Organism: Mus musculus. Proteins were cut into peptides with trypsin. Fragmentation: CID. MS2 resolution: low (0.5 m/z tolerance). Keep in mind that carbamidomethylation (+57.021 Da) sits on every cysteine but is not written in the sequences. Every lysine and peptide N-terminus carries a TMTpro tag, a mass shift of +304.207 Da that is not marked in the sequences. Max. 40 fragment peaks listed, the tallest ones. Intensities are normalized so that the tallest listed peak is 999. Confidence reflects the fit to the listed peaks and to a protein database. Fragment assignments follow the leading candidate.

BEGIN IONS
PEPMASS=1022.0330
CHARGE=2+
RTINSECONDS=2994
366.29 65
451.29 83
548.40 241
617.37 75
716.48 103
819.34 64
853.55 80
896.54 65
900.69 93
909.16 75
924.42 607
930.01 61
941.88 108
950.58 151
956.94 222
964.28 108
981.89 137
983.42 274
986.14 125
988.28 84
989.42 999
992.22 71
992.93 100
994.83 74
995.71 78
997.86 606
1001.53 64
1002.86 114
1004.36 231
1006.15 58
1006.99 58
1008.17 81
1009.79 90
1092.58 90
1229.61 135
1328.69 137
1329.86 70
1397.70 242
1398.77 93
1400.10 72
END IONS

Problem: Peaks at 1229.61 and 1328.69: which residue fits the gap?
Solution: Gap of 99.08 observed, consistent with residue mass 99.07 for valine (V).

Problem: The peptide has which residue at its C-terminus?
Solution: Residue: lysine (K).

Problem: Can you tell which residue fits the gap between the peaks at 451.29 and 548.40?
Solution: Gap: 97.11 | Match: proline (P) | Residue mass: 97.05

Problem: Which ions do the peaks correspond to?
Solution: 451.29 [y1]; 548.40 [y2]; 617.37 [y3-H3PO4]; 716.48 [y4-H3PO4]; 819.34 [b5]; 853.55 [y5-H3PO4]; 1092.58 [b7]; 1229.61 [b8]; 1328.69 [b9]; 1329.86 [b9 iso1]; 1397.70 [b10-H3PO4]; 1398.77 [b10-H3PO4 iso1]

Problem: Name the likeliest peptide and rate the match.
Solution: QLGSECLHVS[+79.9663]PK
Assignment confidence: 0.99

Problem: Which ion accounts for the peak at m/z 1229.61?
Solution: The ion b8 accounts for m/z 1229.61: the first 8 residues (QLGSECLH), charge 1+.

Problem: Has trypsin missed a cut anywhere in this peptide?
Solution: No site was missed.